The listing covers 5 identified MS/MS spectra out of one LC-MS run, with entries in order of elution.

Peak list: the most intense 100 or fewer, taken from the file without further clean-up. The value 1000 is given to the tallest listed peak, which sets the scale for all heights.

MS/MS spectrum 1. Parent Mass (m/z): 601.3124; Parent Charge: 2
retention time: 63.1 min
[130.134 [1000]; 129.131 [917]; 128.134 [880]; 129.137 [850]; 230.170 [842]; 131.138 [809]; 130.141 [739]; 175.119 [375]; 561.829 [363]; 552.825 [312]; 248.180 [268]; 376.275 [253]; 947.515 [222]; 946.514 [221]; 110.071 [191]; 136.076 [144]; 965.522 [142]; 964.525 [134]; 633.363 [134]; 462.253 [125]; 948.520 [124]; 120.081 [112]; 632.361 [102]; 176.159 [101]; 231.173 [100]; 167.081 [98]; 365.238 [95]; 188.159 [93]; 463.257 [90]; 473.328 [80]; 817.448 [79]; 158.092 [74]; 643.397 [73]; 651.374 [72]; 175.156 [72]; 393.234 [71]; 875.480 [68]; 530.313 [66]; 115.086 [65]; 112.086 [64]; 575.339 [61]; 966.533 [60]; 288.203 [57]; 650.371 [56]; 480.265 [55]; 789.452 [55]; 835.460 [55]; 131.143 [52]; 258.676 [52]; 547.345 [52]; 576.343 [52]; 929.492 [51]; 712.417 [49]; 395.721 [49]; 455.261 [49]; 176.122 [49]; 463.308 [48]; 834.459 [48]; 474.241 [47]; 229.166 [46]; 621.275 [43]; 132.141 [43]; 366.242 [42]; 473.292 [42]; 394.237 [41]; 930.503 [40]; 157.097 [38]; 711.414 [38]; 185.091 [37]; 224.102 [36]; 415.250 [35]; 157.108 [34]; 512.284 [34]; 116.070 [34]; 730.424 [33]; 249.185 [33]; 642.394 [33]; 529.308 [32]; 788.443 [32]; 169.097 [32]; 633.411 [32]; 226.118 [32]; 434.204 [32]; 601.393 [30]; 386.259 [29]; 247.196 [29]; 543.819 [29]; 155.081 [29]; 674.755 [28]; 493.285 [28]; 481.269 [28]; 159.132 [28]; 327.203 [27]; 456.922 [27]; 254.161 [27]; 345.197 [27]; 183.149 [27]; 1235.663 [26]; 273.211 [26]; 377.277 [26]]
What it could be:
1. (+229.16)-YS(+79.97)LGPSLR | very strong
Chemical formula: C48[13C]4H86N12[15N]O17P; Monoisotopic mass: 1200.6107 Da; Protein: Inositol 1,4,5-trisphosphate-gated calcium channel ITPR3 (ITPR3, Q14573); Position in protein: 1842-1849
Peak assignments:
130.134 → reporter ion
129.131 → reporter ion
128.134 → reporter ion
129.137 → reporter ion
230.170 → tag ion
131.138 → reporter ion
130.141 → reporter ion
175.119 → y1
136.076 → imm Y
462.253 → b2-H3PO4
632.361 → b4-H3PO4
231.173 → tag ion isotope
365.238 → a1
158.092 → y1-NH3
393.234 → b1
112.086 → imm R-NH3
575.339 → b3-H3PO4
288.203 → y2
131.143 → reporter ion
455.261 → y4-NH3
176.122 → y1 isotope
132.141 → reporter ion isotope
366.242 → a1 isotope
394.237 → b1 isotope
711.414 → y7-H3PO4
157.108 → y1-H2O
512.284 → y5-NH3
642.394 → y6
529.308 → y5

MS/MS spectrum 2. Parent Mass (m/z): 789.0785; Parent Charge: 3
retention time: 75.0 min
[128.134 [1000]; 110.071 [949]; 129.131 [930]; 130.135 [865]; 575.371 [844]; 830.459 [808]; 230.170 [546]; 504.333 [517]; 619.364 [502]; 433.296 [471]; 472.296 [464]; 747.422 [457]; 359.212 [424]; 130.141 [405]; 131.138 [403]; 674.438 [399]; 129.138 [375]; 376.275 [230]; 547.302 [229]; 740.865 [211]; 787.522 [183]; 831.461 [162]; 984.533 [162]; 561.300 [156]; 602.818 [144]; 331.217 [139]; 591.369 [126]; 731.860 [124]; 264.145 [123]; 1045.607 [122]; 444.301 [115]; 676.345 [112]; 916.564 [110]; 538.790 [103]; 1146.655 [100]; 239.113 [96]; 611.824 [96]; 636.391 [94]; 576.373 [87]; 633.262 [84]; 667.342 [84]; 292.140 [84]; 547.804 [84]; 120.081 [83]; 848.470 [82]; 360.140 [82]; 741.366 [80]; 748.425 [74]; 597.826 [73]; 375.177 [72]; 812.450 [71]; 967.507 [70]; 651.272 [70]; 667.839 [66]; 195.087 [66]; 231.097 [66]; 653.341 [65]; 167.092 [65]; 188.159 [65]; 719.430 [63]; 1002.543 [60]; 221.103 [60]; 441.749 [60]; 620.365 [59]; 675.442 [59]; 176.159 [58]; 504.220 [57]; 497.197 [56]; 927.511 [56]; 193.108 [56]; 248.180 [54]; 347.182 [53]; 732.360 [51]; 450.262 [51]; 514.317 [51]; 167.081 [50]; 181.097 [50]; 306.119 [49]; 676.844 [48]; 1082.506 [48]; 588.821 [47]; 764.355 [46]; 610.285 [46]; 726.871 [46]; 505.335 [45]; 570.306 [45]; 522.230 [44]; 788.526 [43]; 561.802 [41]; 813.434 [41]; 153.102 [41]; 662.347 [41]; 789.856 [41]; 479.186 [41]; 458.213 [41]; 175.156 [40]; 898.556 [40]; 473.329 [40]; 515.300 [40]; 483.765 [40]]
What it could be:
1. (+229.16)-ELFQT(+79.97)PGHTEELVAAGK(+229.16) | strong
Chemical formula: C97[13C]8H168N23[15N]2O34P; Monoisotopic mass: 2364.2132 Da; Protein: Proliferation marker protein Ki-67 (MKI67, P46013); Position in protein: 1229-1245
Peak assignments:
128.134 → reporter ion
110.071 → imm H
129.131 → reporter ion
130.135 → reporter ion
575.371 → y4
830.459 → b5-H3PO4
230.170 → tag ion
504.333 → y3
619.364 → b3
433.296 → y2
472.296 → b2
747.422 → b4
359.212 → b1
130.141 → reporter ion
131.138 → reporter ion
674.438 → y5
129.138 → reporter ion
376.275 → y1
740.865 → b11-H3PO4++
831.461 → b5-H3PO4 isotope
984.533 → b7-H3PO4
561.300 → b8-H3PO4++
331.217 → a1
591.369 → a3
1045.607 → y8
444.301 → a2
676.345 → b10-H3PO4++
916.564 → y7
1146.655 → y9
239.113 → int. HT
611.824 → b9-H3PO4++
576.373 → y4 isotope
292.140 → int. PGH
120.081 → imm F
360.140 → int. TEE
741.366 → b11-H3PO4++ isotope
748.425 → b4 isotope
651.272 → int. PGHTEE
195.087 → int. GH
231.097 → int. TE
167.092 → int. GH-CO
719.430 → a4
221.103 → int. HT-H2O
620.365 → b3 isotope
675.442 → y5 isotope
497.197 → int. HTEE
927.511 → b6-H3PO4
676.844 → b10-H3PO4++ isotope
1082.506 → b7
610.285 → b8++
505.335 → y3 isotope
522.230 → int. PGHTE
561.802 → b8-H3PO4++ isotope
898.556 → y7-H2O

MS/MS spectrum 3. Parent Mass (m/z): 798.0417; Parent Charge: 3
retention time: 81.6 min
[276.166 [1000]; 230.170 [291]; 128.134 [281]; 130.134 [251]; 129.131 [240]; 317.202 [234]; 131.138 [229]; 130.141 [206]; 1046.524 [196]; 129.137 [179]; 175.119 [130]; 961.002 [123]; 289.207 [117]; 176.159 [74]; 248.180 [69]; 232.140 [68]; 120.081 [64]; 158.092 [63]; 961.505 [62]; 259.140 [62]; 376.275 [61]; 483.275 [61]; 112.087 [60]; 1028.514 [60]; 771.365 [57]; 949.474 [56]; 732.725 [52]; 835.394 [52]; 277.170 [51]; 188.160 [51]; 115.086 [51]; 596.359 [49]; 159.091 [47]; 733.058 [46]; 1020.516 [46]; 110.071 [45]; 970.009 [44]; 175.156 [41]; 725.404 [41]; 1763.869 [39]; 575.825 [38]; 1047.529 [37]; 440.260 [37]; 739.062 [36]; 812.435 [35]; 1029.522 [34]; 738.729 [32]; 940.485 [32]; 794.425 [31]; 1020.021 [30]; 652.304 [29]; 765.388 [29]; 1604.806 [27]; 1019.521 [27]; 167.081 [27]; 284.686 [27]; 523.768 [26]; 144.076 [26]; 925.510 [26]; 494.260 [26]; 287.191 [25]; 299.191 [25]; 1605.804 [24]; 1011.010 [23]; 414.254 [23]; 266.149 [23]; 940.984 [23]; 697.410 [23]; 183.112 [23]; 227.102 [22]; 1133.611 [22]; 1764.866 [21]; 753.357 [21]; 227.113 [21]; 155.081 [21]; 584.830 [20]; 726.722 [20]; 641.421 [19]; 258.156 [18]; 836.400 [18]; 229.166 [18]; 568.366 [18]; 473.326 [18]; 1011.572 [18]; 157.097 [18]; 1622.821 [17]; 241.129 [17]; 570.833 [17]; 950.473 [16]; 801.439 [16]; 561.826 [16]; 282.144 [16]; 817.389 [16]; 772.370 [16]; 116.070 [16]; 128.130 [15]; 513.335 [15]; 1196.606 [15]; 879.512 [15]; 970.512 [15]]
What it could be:
1. (+229.16)-SPS(+79.97)LESLS(+79.97)RPPSLGFGDTR | strong
Chemical formula: C94[13C]4H161N26[15N]O38P2; Monoisotopic mass: 2391.1076 Da; Protein: Cytospin-B (SPECC1, Q5M775); Position in protein: 912-930
Peak assignments:
276.166 → y2
230.170 → tag ion
128.134 → reporter ion
130.134 → reporter ion
129.131 → reporter ion
317.202 → b1
131.138 → reporter ion
130.141 → reporter ion
1046.524 → y10
129.137 → reporter ion
175.119 → y1
289.207 → a1
120.081 → imm F
158.092 → y1-NH3
259.140 → y2-NH3
483.275 → b3-H3PO4
112.087 → imm R-NH3
1028.514 → y10-H2O
949.474 → y9
835.394 → y8-NH3
277.170 → y2 isotope
596.359 → b4-H3PO4
725.404 → b5-H3PO4
1047.529 → y10 isotope
812.435 → b6-H3PO4
1029.522 → y10-H2O isotope
652.304 → y6
765.388 → y7
523.768 → y10++
925.510 → b7-H3PO4
414.254 → b2
258.156 → y2-H2O
836.400 → y8-NH3 isotope
950.473 → y9 isotope
282.144 → int. PPS
128.130 → reporter ion

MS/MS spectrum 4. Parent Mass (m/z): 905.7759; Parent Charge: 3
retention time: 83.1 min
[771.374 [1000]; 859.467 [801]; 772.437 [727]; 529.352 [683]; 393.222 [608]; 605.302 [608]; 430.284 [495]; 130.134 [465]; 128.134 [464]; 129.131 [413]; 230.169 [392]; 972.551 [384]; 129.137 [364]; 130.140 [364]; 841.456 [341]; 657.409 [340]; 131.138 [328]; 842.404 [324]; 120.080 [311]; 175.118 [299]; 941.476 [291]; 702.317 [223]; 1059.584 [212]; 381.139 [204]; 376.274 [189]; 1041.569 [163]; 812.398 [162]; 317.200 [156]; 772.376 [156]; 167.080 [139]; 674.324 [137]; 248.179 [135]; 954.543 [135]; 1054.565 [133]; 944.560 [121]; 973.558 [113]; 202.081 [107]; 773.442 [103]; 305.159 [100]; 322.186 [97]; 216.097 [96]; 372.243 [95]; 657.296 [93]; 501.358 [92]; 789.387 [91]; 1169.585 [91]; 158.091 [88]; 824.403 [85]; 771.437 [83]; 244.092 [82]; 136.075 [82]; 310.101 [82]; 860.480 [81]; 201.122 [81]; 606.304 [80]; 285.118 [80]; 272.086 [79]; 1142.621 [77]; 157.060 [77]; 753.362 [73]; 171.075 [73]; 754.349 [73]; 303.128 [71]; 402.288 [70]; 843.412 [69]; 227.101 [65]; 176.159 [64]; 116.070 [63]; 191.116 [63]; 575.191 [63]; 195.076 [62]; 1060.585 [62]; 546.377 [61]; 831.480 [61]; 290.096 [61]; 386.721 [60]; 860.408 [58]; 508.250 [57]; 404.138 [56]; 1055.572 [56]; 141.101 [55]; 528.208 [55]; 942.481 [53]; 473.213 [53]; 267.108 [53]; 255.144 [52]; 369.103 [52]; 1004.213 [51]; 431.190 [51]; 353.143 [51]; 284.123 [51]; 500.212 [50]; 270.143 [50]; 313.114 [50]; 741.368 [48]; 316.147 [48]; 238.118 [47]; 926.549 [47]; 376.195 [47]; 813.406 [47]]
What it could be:
1. (+229.16)-SLVQDSLSTNSSDLVAPS(+79.97)PDAFR | very strong
Chemical formula: C110[13C]4H185N29[15N]O44P; Monoisotopic mass: 2714.3003 Da; Protein: TP53-binding protein 1 (TP53BP1, Q12888); Position in protein: 349-371
Peak assignments:
771.374 → y7-H3PO4
859.467 → b6
772.437 → b5
529.352 → b3
393.222 → y3
605.302 → y5
430.284 → b2
130.134 → reporter ion
128.134 → reporter ion
129.131 → reporter ion
230.169 → tag ion
972.551 → b7
129.137 → reporter ion
130.140 → reporter ion
841.456 → b6-H2O
657.409 → b4
131.138 → reporter ion
842.404 → y8-H3PO4
120.080 → imm F
175.118 → y1
941.476 → y9-H3PO4
1059.584 → b8
1041.569 → b8-H2O
317.200 → b1
772.376 → y7-H3PO4 isotope
674.324 → y6-H3PO4
954.543 → b7-H2O
1054.565 → y10-H3PO4
944.560 → a7
973.558 → b7 isotope
202.081 → int. NS
773.442 → b5 isotope
305.159 → y2-NH3
322.186 → y2
216.097 → int. TN
501.358 → a3
1169.585 → y11-H3PO4
158.091 → y1-NH3
244.092 → int. QD
201.122 → int. SL
606.304 → y5 isotope
285.118 → int. STN-H2O
272.086 → int. SSD-H2O
1142.621 → b9-H2O
303.128 → int. STN
402.288 → a2
843.412 → y8-H3PO4 isotope
1060.585 → b8 isotope
290.096 → int. SSD
508.250 → y4
404.138 → int. NSSD
1055.572 → y10-H3PO4 isotope
942.481 → y9-H3PO4 isotope
431.190 → int. PDAF
284.123 → int. PDA
316.147 → int. DSL
376.195 → y3-NH3

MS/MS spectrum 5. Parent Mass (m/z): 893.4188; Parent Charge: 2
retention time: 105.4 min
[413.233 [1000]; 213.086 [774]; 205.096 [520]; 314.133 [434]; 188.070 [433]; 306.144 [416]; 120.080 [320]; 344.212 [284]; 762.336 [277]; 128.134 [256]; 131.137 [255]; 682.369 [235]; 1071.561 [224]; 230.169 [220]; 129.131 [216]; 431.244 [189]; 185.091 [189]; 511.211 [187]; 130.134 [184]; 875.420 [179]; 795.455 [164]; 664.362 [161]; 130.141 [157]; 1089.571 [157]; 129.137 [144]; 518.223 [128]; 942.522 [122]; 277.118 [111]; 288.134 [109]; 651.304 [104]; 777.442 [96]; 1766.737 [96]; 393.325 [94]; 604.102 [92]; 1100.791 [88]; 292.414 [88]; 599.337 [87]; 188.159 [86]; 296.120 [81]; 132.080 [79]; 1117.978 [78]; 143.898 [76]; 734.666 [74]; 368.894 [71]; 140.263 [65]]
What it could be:
1. (+229.16)-NS(+79.97)PATLFEVPDTW | strong
2. (+229.16)-NSPAT(+79.97)LFEVPDTW | very weak
Chemical formula: C76[13C]4H118N16[15N]O27P; Monoisotopic mass: 1784.8225 Da; Protein: Poly(A)-specific ribonuclease PARN (PARN, O95453); Position in protein: 627-639
Peak assignments, assuming the first:
413.233 → b2-H3PO4
213.086 → int. PD
205.096 → y1
314.133 → int. PDT
306.144 → y2
120.080 → imm F
344.212 → b1
762.336 → b5-H2O
128.134 → reporter ion
131.137 → reporter ion
682.369 → b5-H3PO4
1071.561 → b8-H3PO4
230.169 → tag ion
129.131 → reporter ion
185.091 → int. PD-CO
511.211 → b2
130.134 → reporter ion
875.420 → b6-H2O
795.455 → b6-H3PO4
130.141 → reporter ion
129.137 → reporter ion
518.223 → y4
942.522 → b7-H3PO4
277.118 → int. FE
288.134 → y2-H2O

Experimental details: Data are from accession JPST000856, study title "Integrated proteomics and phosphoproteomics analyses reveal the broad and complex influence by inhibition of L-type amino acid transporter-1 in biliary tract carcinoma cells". This one is from Homo sapiens. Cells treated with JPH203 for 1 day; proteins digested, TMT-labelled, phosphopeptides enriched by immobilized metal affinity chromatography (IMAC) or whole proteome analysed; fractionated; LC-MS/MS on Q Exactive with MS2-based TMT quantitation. Experimental condition: strain: KKU-213; material: biliary tract cancer cells; extract: IMAC phosphopeptide enrichment. Proteins were digested with trypsin. Instrument for these spectra: Q Exactive.